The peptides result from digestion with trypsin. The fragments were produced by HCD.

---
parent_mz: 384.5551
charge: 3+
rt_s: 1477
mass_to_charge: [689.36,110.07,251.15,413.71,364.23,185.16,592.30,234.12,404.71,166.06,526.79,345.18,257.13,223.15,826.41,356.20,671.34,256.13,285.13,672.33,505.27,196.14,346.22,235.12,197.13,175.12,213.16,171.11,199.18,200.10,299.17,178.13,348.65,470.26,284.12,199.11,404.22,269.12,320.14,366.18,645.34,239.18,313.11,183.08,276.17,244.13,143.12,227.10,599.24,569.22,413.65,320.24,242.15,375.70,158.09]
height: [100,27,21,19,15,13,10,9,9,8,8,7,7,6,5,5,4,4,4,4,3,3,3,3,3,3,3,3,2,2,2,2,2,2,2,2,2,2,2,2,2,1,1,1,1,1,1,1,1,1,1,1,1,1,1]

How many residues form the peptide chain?
10 residues long.

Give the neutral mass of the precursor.
Result 1150.643 Da; calc: (m/z − 1.00728) × 3.

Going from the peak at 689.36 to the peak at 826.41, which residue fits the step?
They sit 137.05 apart, and that matches histidine (H) (residue mass 137.06).

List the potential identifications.
VLLHPSTQTR, probability 99%

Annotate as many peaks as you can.
  110.07 Imm-H
  158.09 y1-NH3
  175.12 y1
  185.16 a2
  213.16 b2
  223.15 int(LH-CO)
  235.12 int(HP)
  251.15 int(LH)
  276.17 y2
  345.18 y6^2
  364.23 int(LLH)
  404.22 y3
  404.71 y7-H2O^2
  413.71 y7^2
  470.26 y8^2
  505.27 y4
  526.79 y9^2
  592.30 y5
  671.34 y6-H2O
  672.33 y6-NH3
  689.36 y6
  826.41 y7

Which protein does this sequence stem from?
BY PROTMAP: gi|342319354|gb|EGU11303.1| Fatty acid synthase [Rhodotorula glutinis ATCC 204091] (FGENESH: predicted gene_1.266, A0A0K3C7H0, Rhodotorula toruloides), residues 61 to 70 (not unique: other genes encoding it, 3).

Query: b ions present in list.
b2.

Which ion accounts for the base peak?
At m/z 689.36: y6, corresponding to the last 6 residues (PSTQTR), charge 1+.